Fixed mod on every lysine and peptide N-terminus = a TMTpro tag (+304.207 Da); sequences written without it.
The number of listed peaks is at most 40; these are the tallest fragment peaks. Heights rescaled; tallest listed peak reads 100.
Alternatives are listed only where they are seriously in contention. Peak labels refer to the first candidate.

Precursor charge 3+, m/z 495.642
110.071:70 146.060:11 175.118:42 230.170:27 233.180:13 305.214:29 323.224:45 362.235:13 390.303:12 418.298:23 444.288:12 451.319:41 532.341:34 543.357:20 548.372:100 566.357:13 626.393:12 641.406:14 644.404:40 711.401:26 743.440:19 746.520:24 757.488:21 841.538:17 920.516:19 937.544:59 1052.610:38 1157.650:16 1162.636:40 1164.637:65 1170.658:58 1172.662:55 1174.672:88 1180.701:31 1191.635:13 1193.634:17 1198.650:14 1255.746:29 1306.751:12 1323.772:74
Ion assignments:
- 305.214: intact tag
- 451.319: y1
- 543.357: b2-17
- 548.372: y2
- 644.404: b3-17
- 711.401: y3
- 757.488: b4-17
- 920.516: b5-17
- 937.544: b5
Hits:
#1 RVTIM(diox)PK	90%
Calculated monoisotopic mass: 1483.9042 Da; Bonds covered: 3 of 6; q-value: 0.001; Measured neutral mass: 1483.904 Da; Stretches of unproven order: R1-I4

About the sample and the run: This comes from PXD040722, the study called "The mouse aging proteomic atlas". Sampled organism(s): Mus musculus. The sample: strain: C57BL/6J; genotype: wild type; mixed in run: ages 6, 15, 24 and 30 months. The enzyme used for digestion was trypsin. MS instrument: Orbitrap Fusion Lumos.